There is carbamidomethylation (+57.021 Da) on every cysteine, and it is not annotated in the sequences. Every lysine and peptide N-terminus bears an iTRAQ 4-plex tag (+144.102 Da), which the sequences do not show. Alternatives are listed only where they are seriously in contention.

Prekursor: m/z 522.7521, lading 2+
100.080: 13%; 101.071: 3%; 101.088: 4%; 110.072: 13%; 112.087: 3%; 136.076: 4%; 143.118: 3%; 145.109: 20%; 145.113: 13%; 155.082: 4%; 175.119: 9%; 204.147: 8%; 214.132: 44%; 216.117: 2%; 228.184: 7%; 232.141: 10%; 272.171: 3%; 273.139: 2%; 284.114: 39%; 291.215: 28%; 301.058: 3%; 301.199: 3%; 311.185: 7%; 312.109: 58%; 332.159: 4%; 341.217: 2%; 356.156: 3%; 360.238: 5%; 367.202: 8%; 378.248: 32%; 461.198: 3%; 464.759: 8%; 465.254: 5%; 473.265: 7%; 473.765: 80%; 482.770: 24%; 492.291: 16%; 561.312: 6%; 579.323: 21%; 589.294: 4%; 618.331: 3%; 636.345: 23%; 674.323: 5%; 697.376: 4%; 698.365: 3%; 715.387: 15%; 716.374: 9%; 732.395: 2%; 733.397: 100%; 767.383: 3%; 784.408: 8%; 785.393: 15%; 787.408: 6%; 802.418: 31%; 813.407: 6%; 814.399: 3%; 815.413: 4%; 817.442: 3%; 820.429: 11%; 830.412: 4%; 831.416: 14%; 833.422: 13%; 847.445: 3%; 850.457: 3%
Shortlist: {"S(+79.97)PGSNSK": 0.99}
Modified residues: phosphorylation on S1; Formula: C34[13C]6H70N11[15N]2O17P; Error: +0.4 ppm; Explained intensity: 58%; Cleavages seen: 6 of 6; Protein: General transcription factor II-I (Gtf2i, Q9ESZ8); Precursor neutral mass: 1043.490 Da; Order not fixed by the main ion series: none
Interpreted peaks: 145.11 -> tag ion; 155.08 -> int(PG); 284.11 -> a1; 291.22 -> y1; 311.19 -> b2-H3PO4; 312.11 -> b1; 356.16 -> int(PGSN); 360.24 -> y2-H2O; 367.20 -> y6++; 378.25 -> y2; 473.77 -> precursor-H3PO4++; 492.29 -> y3; 561.31 -> y4-H2O; 579.32 -> y4; 618.33 -> y5-H2O; 636.35 -> y5; 715.39 -> y6-H2O; 716.37 -> y6-NH3; 733.40 -> y6

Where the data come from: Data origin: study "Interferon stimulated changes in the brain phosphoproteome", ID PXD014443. The sample originates from Mus musculus. Sample conditions: material: primary astrocytes; extract: singly phosphorylated peptides; fraction: 2. Cleavage enzyme: trypsin. Tandem mass spectra were obtained on Q Exactive.